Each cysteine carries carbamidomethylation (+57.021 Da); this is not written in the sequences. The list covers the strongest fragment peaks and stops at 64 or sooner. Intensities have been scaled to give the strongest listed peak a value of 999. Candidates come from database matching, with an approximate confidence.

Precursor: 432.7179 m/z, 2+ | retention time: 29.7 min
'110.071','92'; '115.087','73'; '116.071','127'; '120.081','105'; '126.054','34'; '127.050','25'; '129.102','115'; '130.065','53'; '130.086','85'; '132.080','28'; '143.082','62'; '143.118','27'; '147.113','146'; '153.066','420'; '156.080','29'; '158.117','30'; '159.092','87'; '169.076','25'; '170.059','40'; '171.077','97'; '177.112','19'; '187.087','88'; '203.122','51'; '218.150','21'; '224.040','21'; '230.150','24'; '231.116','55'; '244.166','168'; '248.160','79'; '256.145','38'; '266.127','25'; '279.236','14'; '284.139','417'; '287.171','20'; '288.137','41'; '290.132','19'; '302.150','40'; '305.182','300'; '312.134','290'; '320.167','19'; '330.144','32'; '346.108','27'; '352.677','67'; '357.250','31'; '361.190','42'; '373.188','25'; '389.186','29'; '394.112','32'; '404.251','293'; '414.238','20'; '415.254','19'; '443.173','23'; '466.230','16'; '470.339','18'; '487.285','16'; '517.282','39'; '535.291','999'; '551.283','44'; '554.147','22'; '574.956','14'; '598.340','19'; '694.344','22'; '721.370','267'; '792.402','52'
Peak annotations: 116.071 [a1], 129.102 [y1-H2O], 130.086 [y1-NH3], 147.113 [y1], 159.092 [imm W], 203.122 [int MV-CO], 230.150 [y2-H2O], 231.116 [int MV], 248.160 [y2], 287.171 [y3-H2O], 288.137 [int MVG], 302.150 [a2], 305.182 [y3], 312.134 [b2-H2O], 330.144 [b2], 352.677 [y6-NH3^2+], 361.190 [y6^2+], 389.186 [int MVGT], 404.251 [y4], 443.173 [b3-H2O], 517.282 [y5-H2O], 535.291 [y5], 721.370 [y6]
Proposed sequence: [+42.0106]-TWMVGTK [secure, 99%]
Mods: acetylation on the N-terminus
Share of listed intensity explained: 58%
Bond coverage: 6 of 6

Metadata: The sample material stems from Homo sapiens. Digestion enzyme: trypsin. Spectra were acquired by HCD fragmentation.